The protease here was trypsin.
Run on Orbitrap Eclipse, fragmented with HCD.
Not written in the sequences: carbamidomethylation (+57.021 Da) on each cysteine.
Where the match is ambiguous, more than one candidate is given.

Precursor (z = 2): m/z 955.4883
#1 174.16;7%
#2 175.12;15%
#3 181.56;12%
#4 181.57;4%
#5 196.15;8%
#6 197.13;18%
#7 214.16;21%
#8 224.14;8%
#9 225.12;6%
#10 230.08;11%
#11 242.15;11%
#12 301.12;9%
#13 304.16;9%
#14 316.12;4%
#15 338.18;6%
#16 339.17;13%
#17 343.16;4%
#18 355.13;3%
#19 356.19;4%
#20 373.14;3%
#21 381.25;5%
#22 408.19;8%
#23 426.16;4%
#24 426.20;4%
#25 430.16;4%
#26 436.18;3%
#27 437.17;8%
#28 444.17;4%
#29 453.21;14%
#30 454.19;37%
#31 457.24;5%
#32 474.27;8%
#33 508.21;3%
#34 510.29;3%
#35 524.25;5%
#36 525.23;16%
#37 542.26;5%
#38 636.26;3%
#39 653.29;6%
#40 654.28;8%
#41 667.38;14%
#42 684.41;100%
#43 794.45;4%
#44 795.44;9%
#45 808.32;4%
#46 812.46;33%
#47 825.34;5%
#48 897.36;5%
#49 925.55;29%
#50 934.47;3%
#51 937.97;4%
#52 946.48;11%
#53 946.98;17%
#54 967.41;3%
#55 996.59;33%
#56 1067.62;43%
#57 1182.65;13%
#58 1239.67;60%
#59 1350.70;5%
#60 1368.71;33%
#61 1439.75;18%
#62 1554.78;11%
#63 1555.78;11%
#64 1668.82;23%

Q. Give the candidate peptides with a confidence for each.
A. QLNDAEGDAALQPLK[+42.0106]ER - very high, 99%

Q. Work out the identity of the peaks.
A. 175.12 y1; 304.16 y2; 474.27 y3; 684.41 y5; 812.46 y6; 925.55 y7; 996.59 y8; 1067.62 y9; 1182.65 y10; 1239.67 y11; 1368.71 y12; 1439.75 y13; 1554.78 y14; 1668.82 y15; 242.15 b2; 356.19 b3; 542.26 b5; 457.24 y3-NH3; 667.38 y5-NH3; 794.45 y6-H2O; 795.44 y6-NH3; 1350.70 y12-H2O; 224.14 b2-H2O; 225.12 b2-NH3; 338.18 b3-H2O; 339.17 b3-NH3; 453.21 b4-H2O; 454.19 b4-NH3; 524.25 b5-H2O; 525.23 b5-NH3; 653.29 b6-H2O; 654.28 b6-NH3; 825.34 b8-H2O; 897.36 b9-NH3; 967.41 b10-H2O; 214.16 a2; 946.48 prec-H2O++; 946.98 prec-NH3++; 230.08 int ND; 301.12 int NDA; 316.12 int DAE; 343.16 int LND; 373.14 int DAEG; 381.25 int PLK[+42.0106]; 430.16 int NDAE; 510.29 int PLK[+42.0106]E; 1555.78 y14 isotope

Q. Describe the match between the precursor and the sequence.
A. The calculated m/z comes out at 955.4843, for an error of +4.1 ppm.

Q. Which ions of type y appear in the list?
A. y1, y2, y3, y5, y6, y7, y8, y9, y10, y11, y12, y13, y14 and y15.

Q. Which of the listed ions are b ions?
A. b2, b3 and b5.